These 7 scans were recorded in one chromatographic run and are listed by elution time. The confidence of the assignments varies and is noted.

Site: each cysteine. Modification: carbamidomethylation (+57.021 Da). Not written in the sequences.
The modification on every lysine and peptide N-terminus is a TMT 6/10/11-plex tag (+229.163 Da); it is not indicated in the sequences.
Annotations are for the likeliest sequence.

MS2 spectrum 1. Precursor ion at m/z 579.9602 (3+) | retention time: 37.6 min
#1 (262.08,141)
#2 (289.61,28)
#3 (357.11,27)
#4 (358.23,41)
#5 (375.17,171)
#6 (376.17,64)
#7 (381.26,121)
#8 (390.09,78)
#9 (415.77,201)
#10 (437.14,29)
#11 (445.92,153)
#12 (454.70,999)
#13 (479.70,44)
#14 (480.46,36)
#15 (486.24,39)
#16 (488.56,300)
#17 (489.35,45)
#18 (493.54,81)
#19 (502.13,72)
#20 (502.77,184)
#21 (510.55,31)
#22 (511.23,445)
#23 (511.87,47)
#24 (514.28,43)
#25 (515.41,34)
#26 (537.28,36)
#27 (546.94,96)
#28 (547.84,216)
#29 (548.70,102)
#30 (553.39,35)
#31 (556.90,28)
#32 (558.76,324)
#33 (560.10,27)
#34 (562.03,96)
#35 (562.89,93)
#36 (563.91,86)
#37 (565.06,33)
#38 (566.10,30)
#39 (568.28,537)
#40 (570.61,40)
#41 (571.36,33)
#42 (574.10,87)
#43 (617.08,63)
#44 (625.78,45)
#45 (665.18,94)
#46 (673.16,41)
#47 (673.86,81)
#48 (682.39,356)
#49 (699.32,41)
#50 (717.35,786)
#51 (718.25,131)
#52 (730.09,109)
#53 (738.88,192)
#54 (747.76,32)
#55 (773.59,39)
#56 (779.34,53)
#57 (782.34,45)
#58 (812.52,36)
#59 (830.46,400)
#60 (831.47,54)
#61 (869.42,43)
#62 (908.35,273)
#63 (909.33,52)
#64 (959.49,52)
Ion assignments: 262.08 (y2 +SR); 375.17 (y3 +I); 717.35 (y6 +NN[Deamidated]I); 830.46 (y7 +L); 415.77 (y7²⁺); 959.49 (y8 +E); 537.28 (y9²⁺ +N); 665.18 (b5); 779.34 (b6 +N); 908.35 (b7 +E); 454.70 (b7²⁺); 511.23 (b8²⁺ +L); 568.28 (b9²⁺ +N); 625.78 (b10²⁺ +N[Deamidated]); 682.39 (b11²⁺ +I); 738.88 (b12²⁺ +I); 782.34 (b13²⁺ +S); 699.32 (y6-H2O); 445.92 (b7-H2O²⁺); 730.09 (b12-H2O²⁺); 574.10 (prec-H2O³⁺); 718.25 (y6 iso1); 831.47 (y7 iso1); 909.33 (b7 iso1)
Proposed sequence: SGGM[Oxidation]SNELNN[Deamidated]IISR (prob. 90%) / SGGM[Oxidation]SNELN[Deamidated]NIISR (prob. 10%)
Theoretical neutral mass: 1736.8566 Da | Protein match: ATP-citrate synthase (ACLY, P53396) | Species: Homo sapiens

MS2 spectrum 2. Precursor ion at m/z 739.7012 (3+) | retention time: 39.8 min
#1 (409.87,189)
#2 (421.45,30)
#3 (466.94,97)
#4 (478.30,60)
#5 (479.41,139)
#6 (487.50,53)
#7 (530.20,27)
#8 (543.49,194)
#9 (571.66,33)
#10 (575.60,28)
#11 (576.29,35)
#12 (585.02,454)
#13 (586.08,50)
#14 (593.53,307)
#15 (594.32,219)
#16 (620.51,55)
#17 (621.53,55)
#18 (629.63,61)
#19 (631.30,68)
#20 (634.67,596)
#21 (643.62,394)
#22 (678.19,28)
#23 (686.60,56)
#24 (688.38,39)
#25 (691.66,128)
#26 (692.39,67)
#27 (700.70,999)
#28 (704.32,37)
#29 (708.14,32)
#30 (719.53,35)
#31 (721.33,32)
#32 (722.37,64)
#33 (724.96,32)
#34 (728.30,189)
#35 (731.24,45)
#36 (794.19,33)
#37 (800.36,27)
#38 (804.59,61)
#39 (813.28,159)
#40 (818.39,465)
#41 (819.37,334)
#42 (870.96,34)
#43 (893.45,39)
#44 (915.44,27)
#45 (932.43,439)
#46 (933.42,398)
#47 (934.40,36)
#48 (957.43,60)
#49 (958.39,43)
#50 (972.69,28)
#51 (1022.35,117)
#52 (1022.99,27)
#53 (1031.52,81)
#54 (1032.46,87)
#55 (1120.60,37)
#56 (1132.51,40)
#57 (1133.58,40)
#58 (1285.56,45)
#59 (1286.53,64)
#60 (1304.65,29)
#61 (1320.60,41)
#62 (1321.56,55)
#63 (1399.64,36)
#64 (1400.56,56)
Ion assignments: 478.30 (y4); 721.33 (y6 +QN[Deamidated]); 818.39 (y7 +P); 409.87 (y7²⁺); 932.43 (y8 +N); 466.94 (y8²⁺); 1031.52 (y9 +V); 1132.51 (y10 +T); 530.20 (b2 +HY); 631.30 (b3 +T); 957.43 (b7); 479.41 (b7²⁺); 543.49 (b8²⁺ +Q); 593.53 (b9²⁺ +T); 1285.56 (b10 +V); 643.62 (b10²⁺); 1399.64 (b11 +N); 700.70 (b11²⁺); 813.28 (b13²⁺ +PQ); 1022.35 (b17²⁺); 576.29 (y5-NH3); 704.32 (y6-NH3); 800.36 (y7-H2O); 915.44 (y8-NH3); 585.02 (b9-H2O²⁺); 691.66 (b11-H2O²⁺ or b11-NH3²⁺); 958.39 (b7 iso1)
Proposed sequence: HYTGPGDQTVNPQN[Deamidated]GFVR (prob. 90%) / HYTGPGDQTVNPQ[Deamidated]NGFVR (prob. 5%)
Theoretical neutral mass: 2216.0813 Da | Protein match: Probable ATP-dependent RNA helicase DDX20 (DDX20, Q9UHI6) | Species: Homo sapiens

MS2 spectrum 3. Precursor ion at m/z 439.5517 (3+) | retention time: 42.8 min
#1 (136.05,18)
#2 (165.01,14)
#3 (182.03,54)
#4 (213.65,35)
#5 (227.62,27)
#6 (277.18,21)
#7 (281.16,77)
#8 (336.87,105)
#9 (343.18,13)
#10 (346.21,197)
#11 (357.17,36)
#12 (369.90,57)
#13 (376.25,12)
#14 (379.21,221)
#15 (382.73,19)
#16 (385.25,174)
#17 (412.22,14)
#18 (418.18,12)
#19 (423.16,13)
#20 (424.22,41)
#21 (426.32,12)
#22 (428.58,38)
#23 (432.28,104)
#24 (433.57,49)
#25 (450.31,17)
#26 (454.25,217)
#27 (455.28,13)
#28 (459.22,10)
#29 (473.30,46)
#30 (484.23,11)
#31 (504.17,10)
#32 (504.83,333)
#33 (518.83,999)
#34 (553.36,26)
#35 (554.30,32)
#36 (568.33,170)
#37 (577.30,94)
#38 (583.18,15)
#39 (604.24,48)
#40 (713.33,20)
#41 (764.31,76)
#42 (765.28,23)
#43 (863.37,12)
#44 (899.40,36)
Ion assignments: 182.03 (y1 +Y); 281.16 (y2 +V); 604.24 (y4 +WH); 764.31 (y5 +C); 863.37 (y6 +V); 432.28 (y6²⁺); 454.25 (b2 +SH); 227.62 (b2²⁺); 553.36 (b3 +V); 277.18 (b3²⁺); 713.33 (b4 +C); 357.17 (b4²⁺); 899.40 (b5 +W); 518.83 (b6²⁺ +H); 346.21 (b6³⁺); 568.33 (b7²⁺ +V); 379.21 (b7³⁺); 433.57 (prec-H2O³⁺); 455.28 (b2 iso1); 765.28 (y5 iso1)
Proposed sequence: SHVCWHVY (prob. 99%)
Theoretical neutral mass: 1315.6335 Da

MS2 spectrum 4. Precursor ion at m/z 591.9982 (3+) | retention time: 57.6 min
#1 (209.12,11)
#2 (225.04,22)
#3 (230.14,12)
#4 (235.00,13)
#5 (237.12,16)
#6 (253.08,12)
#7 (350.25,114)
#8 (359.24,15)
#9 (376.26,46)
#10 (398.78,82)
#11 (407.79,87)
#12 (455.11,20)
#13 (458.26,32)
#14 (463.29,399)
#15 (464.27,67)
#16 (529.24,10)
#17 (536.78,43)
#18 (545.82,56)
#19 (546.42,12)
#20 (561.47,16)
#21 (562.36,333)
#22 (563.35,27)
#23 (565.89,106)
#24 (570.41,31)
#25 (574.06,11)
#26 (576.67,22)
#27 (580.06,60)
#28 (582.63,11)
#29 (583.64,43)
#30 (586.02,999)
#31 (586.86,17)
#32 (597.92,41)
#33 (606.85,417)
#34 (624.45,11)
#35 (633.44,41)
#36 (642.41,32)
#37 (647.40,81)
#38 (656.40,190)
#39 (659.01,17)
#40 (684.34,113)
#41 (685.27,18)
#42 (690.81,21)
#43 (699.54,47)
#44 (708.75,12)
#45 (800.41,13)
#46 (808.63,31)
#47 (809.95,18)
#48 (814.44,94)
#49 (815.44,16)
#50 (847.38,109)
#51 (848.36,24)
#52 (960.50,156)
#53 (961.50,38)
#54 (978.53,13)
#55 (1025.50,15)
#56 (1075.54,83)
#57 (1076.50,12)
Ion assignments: 376.26 (y1 +K); 463.29 (y2 +S); 562.36 (y3 +V); 350.25 (y4²⁺ +H); 814.44 (y5 +N[Deamidated]); 407.79 (y5²⁺); 545.82 (y7²⁺ +YL); 458.26 (b2 +EV); 684.34 (b4 +PE); 847.38 (b5 +Y); 960.50 (b6 +L); 1075.54 (b7 +N[Deamidated]); 606.85 (b8²⁺ +H); 398.78 (y5-H2O²⁺); 536.78 (y7-H2O²⁺); 597.92 (b8-H2O²⁺); 647.40 (b9-H2O²⁺); 690.81 (b10-H2O²⁺); 656.40 (b9²⁺ or a4); 586.02 (prec-H2O³⁺); 563.35 (y3 iso1); 685.27 (b4 iso1); 815.44 (y5 iso1); 848.36 (b5 iso1); 961.50 (b6 iso1); 1076.50 (b7 iso1)
Proposed sequence: EVPEYLN[Deamidated]HVSK (prob. 99%)
Theoretical neutral mass: 1772.9714 Da | Protein match: Cullin-4A (CUL4A, Q13619) | Species: Homo sapiens

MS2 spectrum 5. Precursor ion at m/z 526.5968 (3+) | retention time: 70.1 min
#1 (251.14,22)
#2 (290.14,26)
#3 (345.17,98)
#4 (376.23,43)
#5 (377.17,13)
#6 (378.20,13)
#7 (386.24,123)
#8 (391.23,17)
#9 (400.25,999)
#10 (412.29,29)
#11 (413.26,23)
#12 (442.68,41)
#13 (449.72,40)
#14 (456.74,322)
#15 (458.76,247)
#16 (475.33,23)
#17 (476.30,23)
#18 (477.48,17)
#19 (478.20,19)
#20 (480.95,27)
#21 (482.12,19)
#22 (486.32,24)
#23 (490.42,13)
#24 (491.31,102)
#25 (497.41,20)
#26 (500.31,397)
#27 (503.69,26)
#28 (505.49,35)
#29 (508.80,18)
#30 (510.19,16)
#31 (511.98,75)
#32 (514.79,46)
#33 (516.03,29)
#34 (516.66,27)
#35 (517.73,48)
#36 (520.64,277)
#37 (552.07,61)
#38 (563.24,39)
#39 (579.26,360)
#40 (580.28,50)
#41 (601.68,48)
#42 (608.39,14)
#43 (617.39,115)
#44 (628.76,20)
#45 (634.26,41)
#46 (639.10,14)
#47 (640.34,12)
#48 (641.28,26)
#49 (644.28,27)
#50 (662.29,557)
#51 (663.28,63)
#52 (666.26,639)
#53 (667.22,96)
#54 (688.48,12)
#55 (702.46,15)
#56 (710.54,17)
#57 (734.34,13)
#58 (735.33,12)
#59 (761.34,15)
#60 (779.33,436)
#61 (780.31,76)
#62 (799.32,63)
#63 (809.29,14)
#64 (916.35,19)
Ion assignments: 579.26 (y4); 290.14 (y4²⁺); 666.26 (y5 +S); 779.33 (y6 +L); 458.76 (y7²⁺ +H); 617.39 (y10²⁺ +MSV); 345.17 (b1 +N[Deamidated]); 476.30 (b2 +M); 563.24 (b3 +S); 662.29 (b4 +V); 799.32 (b5 +H); 400.25 (b5²⁺); 456.74 (b6²⁺ +L); 500.31 (b7²⁺ +S); 644.28 (b4-H2O); 491.31 (b7-H2O²⁺); 634.26 (a4); 520.64 (prec-H2O³⁺); 580.28 (y4 iso1); 663.28 (b4 iso1); 667.22 (y5 iso1); 780.31 (y6 iso1)
Proposed sequence: N[Deamidated]MSVHLSPCFR (prob. 99%)
Theoretical neutral mass: 1576.7693 Da | Protein match: Small ribosomal subunit protein uS17 (RPS11, P62280) | Species: Homo sapiens

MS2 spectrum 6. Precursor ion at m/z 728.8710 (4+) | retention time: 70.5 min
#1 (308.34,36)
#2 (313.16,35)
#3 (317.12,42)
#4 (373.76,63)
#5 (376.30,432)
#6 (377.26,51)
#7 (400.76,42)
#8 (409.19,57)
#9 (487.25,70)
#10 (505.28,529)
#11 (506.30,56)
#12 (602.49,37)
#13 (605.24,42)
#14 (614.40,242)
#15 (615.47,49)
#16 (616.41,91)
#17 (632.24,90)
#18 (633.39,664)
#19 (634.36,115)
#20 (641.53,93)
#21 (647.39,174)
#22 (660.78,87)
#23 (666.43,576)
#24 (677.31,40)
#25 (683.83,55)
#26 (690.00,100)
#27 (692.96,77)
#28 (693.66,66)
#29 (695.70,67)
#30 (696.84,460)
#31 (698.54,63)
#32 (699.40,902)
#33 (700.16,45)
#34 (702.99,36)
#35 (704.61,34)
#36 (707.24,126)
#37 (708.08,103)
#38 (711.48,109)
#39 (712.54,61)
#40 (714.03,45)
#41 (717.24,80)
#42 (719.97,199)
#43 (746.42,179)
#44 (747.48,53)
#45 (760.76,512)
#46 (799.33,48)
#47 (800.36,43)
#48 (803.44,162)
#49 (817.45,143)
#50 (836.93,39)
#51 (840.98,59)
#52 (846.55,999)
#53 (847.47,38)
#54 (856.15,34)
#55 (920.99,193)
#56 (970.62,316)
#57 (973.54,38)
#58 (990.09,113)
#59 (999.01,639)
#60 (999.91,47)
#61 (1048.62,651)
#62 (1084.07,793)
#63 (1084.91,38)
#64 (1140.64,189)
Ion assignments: 376.30 (y1 +K); 505.28 (y2 +E); 633.39 (y3 +Q); 317.12 (y3²⁺); 746.42 (y4 +I); 373.76 (y4²⁺); 817.45 (y5 +A); 409.19 (y5²⁺); 973.54 (y7 +GV); 719.97 (y17³⁺); 677.31 (b9²⁺); 920.99 (b13²⁺); 614.40 (b13³⁺); 970.62 (b14²⁺ +V); 647.39 (b14³⁺); 999.01 (b15²⁺ +G); 666.43 (b15³⁺); 1048.62 (b16²⁺ +V); 699.40 (b16³⁺); 1084.07 (b17²⁺ +A); 1140.64 (b18²⁺ +I); 760.76 (b18³⁺); 803.44 (b19³⁺ +Q); 846.55 (b20³⁺ +E); 616.41 (y3-NH3); 990.09 (b15-H2O²⁺); 377.26 (y1 iso1); 506.30 (y2 iso1); 634.36 (y3 iso1); 747.48 (y4 iso1)
Proposed sequence: HIDCAHVYQN[Deamidated]ENEVGVAIQEK (prob. 65%) / HIDCAHVYQNEN[Deamidated]EVGVAIQEK (prob. 20%)
Protein match: Aldo-keto reductase family 1 member B1 (AKR1B1, P15121) | Species: Homo sapiens

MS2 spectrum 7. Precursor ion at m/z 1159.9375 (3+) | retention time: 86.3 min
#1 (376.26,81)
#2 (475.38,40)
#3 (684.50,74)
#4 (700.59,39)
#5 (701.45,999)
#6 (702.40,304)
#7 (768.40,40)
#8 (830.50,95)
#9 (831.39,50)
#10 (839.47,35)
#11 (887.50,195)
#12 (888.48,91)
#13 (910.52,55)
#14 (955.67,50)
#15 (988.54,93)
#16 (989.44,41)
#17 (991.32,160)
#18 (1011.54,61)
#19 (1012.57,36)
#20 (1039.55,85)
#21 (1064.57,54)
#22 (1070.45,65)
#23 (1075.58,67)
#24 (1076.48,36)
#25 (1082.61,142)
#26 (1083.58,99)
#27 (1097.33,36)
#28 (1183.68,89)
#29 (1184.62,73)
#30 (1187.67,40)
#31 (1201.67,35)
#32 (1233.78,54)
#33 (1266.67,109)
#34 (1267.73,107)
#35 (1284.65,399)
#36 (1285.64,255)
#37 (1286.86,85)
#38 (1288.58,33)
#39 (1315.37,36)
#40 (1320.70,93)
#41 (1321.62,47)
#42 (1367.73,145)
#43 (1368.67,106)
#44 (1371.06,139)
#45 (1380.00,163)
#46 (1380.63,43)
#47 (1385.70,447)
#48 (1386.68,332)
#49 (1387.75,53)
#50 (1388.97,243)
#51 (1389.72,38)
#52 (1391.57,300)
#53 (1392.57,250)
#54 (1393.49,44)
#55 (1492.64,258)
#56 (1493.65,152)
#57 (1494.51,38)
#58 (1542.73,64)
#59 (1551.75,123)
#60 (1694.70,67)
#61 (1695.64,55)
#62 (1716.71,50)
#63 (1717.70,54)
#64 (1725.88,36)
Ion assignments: 376.26 (y1 +K); 475.38 (y2 +V); 701.45 (y4 +PE); 830.50 (y5 +E); 887.50 (y6 +G); 988.54 (y7 +T); 1075.58 (y8 +S); 1320.70 (y11 +SAS); 1391.57 (y12 +A); 1097.33 (y21²⁺); 768.40 (b6); 839.47 (b7 +A); 910.52 (b8 +A); 1011.54 (b9 +T); 1082.61 (b10 +A); 1183.68 (b11 +T); 1284.65 (b12 +T); 1385.70 (b13 +T); 1725.88 (b17); 1201.67 (b25²⁺); 1388.97 (b29²⁺); 1551.75 (b32²⁺ +PEV); 684.50 (y4-NH3); 1064.57 (b10-H2O); 1266.67 (b12-H2O); 1367.73 (b13-H2O); 955.67 (b19-H2O²⁺); 1315.37 (b28-H2O²⁺); 1492.64 (b31-H2O²⁺); 702.40 (y4 iso1); 831.39 (y5 iso1); 888.48 (y6 iso1); 989.44 (y7 iso1); 1012.57 (b9 iso1); 1076.48 (y8 iso1); 1083.58 (b10 iso1); 1184.62 (b11 iso1); 1267.73 (b12-H2O iso1); 1285.64 (b12 iso1); 1321.62 (y11 iso1); 1368.67 (b13-H2O iso1); 1386.68 (b13 iso1); 1392.57 (y12 iso1)
Proposed sequence: EPAAAVAATATTTPATATTASASASSTGEPEVK as its M+1 isotope (prob. 99%)
Theoretical neutral mass: 3475.7935 Da | Protein match: Forkhead box protein K1 (FOXK1, P85037) | Species: Homo sapiens

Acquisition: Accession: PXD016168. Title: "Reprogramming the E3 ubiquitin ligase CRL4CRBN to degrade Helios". The sample was prepared from Homo sapiens. Conditions of this sample: run type: fraction series; strain: Jurkat; material: cells; health: T-cell acute lymphoblastic leukemia cell line; time: 4 hours; tmt channels: vehicle (DMSO) x3, ALV1 1 µM, ALV2 1 µM; fraction: 5. Digestion was done with trypsin. The peptide ions were fragmented by CID; the mass spectrometer was Orbitrap Fusion Lumos. Fragment masses are of low resolution, good to about 0.5 m/z.